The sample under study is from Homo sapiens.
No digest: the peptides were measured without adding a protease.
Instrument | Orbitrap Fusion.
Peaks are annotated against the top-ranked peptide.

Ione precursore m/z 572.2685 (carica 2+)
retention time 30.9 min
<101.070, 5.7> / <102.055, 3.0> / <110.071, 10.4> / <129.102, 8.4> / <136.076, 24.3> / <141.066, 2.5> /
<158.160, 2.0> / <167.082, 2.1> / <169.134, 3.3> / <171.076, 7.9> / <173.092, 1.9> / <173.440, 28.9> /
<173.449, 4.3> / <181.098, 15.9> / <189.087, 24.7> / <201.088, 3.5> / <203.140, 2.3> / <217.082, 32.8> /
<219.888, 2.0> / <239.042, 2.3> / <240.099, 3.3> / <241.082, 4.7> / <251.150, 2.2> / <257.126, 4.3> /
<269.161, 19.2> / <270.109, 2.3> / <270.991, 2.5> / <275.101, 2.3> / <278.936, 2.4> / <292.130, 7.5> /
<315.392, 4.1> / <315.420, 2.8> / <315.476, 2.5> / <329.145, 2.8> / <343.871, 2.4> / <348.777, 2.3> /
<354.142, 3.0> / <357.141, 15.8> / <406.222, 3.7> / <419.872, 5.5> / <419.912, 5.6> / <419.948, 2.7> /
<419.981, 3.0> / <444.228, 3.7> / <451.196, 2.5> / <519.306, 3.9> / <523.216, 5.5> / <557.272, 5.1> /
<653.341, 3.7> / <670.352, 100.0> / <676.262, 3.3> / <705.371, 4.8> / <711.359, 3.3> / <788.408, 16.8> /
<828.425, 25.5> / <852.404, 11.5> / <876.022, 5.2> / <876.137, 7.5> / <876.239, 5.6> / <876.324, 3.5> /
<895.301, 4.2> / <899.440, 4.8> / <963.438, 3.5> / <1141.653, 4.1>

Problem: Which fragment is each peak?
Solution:
imm(Q): 101.070
imm(H): 110.071
imm(Y): 136.076
y2-H2O: 251.150
y2: 269.161
b2-NH3: 275.101
b2: 292.130
y3: 406.222
y4: 519.306
y6: 705.371
y7-CH4SO: 788.408
y7: 852.404
y8-NH3: 963.438

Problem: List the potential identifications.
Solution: YQM(ox)ADIHHL
Probability: 99%

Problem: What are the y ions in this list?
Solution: y2, y3, y4, y6 and y7.